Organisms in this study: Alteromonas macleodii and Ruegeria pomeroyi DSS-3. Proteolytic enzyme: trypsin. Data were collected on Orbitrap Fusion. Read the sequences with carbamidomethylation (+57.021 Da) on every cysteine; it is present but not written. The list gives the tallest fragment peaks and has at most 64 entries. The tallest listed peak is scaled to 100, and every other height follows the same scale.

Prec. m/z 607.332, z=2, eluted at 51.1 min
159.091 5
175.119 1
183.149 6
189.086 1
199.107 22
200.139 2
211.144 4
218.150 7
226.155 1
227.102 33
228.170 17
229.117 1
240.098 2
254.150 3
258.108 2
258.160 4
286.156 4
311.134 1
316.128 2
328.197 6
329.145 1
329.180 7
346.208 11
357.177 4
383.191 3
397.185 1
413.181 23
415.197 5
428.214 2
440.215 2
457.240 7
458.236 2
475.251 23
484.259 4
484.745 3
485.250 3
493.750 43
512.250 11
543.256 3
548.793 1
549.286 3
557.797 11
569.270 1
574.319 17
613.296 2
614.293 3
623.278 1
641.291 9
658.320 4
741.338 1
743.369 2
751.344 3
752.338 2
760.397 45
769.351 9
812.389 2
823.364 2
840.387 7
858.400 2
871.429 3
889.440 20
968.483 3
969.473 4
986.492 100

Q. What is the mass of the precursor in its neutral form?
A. M = (m/z − 1.00728) × 2 = 1212.649 Da.

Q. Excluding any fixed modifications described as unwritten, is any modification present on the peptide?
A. No.

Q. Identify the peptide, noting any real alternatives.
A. VKPEWVEQAK
Posterior probability: 99%
Also possible: none in contention

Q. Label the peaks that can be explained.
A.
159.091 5 W immonium
175.119 1 unassigned
183.149 6 unassigned
189.086 1 unassigned
199.107 22 int(PE-CO)
200.139 2 y2-H2O
211.144 4 b2-NH3
218.150 7 y2
226.155 1 int(KP)
227.102 33 int(PE)
228.170 17 b2
229.117 1 int(VE)
240.098 2 int(EQ-H2O)
254.150 3 unassigned
258.108 2 int(EQ)
258.160 4 int(WV-CO)
286.156 4 int(WV)
311.134 1 int(EQA-H2O)
316.128 2 int(EW)
328.197 6 y3-H2O
329.145 1 int(EQA)
329.180 7 y3-NH3
346.208 11 y3
357.177 4 int(VEQ)
383.191 3 unassigned
397.185 1 int(EWV-H2O)
413.181 23 int(PEW)
415.197 5 int(EWV)
428.214 2 int(VEQA)
440.215 2 unassigned
457.240 7 y4-H2O
458.236 2 unassigned
475.251 23 y4
484.259 4 unassigned
484.745 3 y8-H2O^2
485.250 3 y8-H2O^2 M+1
493.750 43 y8^2
512.250 11 int(PEWV)
543.256 3 int(WVEQ)
548.793 1 y9-H2O^2
549.286 3 y9-NH3^2
557.797 11 y9^2
569.270 1 unassigned
574.319 17 y5
613.296 2 unassigned
614.293 3 unassigned
623.278 1 unassigned
641.291 9 int(PEWVE)
658.320 4 unassigned
741.338 1 unassigned
743.369 2 y6-NH3
751.344 3 unassigned
752.338 2 unassigned
760.397 45 y6
769.351 9 int(PEWVEQ)
812.389 2 unassigned
823.364 2 unassigned
840.387 7 unassigned
858.400 2 unassigned
871.429 3 y7-H2O
889.440 20 y7
968.483 3 y8-H2O
969.473 4 y8-NH3
986.492 100 y8

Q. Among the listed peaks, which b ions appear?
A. b2.

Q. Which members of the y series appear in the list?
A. y2, y3, y4, y5, y6, y7, y8 and y9.

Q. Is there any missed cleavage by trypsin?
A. There are none.